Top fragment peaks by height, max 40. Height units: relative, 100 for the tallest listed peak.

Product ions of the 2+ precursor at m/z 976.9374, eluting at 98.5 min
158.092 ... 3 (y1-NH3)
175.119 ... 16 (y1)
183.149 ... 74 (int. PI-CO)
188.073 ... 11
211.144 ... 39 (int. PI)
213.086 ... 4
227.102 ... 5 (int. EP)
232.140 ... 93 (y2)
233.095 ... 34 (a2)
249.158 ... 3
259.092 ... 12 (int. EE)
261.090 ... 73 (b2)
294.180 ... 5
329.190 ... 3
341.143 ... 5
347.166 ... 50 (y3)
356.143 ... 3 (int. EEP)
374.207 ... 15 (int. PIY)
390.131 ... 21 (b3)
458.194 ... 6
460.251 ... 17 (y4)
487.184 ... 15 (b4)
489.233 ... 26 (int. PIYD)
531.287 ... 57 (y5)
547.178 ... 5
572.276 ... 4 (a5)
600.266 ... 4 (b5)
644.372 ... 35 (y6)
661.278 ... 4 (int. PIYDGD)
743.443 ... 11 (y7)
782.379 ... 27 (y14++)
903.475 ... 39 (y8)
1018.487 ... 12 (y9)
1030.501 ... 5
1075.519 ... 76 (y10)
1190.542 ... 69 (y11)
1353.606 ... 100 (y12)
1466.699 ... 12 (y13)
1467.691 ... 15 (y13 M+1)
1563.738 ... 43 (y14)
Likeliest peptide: MEEPIYDGDC[+57.0215]VIAIDGR
Probability correct: 0.99
PTMs: carbamidomethylation on C10 | Precursor error: -2.7 ppm | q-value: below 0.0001 | Source protein: Amidohydrolase domain protein (SPO0819, Q5LV83) | Protein positions: 18-34 | Organism: Ruegeria pomeroyi | Residues whose order the peaks leave open: M1-E2

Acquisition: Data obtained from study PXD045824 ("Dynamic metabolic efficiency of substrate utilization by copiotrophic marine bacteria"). Organisms in this study: Alteromonas macleodii and Ruegeria pomeroyi DSS-3. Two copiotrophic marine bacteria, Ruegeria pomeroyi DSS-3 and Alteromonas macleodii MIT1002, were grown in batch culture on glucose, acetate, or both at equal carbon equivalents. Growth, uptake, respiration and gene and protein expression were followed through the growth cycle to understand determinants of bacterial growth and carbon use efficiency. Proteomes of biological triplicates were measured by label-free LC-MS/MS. Conditions of this sample: strain: DSS-3; material: cells; medium: acetate. Digestion protease: trypsin. Instrument: Orbitrap Fusion.